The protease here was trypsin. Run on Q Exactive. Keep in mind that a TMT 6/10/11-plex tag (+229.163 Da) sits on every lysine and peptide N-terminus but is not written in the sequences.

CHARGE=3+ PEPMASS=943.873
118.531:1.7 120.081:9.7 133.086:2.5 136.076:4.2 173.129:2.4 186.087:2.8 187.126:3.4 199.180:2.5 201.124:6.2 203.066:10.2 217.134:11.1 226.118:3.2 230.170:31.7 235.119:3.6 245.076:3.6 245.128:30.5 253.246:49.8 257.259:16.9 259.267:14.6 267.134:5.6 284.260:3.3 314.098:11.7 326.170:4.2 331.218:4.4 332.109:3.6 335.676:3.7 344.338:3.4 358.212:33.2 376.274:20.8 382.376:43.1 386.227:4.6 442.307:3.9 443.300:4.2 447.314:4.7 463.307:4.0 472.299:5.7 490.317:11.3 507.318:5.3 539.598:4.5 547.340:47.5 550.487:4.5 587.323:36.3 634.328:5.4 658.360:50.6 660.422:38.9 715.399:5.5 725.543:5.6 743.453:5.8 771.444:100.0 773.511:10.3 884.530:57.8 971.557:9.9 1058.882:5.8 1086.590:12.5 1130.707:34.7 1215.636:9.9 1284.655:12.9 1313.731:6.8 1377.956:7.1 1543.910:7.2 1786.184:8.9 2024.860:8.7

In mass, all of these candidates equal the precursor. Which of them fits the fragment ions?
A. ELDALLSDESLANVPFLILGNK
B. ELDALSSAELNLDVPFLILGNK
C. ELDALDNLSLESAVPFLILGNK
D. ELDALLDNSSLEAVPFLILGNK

Final answer: A, ELDALLSDESLANVPFLILGNK.

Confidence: 99%
Assignments: 771.444 [b(5)], 884.530 [b(6)], 658.360 [b(4)], 547.340 [y(3)], 660.422 [y(4)], 587.323 [b(3)], 1130.707 [y(8)], 358.212 [int(PFL)], 230.170 [whole tag], 245.128 [int(PF)], 376.274 [y(1)], 1284.655 [b(10)-H2O], 1086.590 [b(8)], 314.098 [int(SDE-H2O)], 490.317 [y(2)], 217.134 [int(PF-CO)], 773.511 [y(5)], 203.066 [int(SD)], 971.557 [b(7)], 1215.636 [b(9)], 120.081 [immonium F], 201.124 [int(LS)], 743.453 [a(5)], 472.299 [b(2)], 331.218 [a(1)], 245.076 [int(DE)], 332.109 [int(SDE)], 186.087 [int(AN)], 173.129 [int(LS-CO)]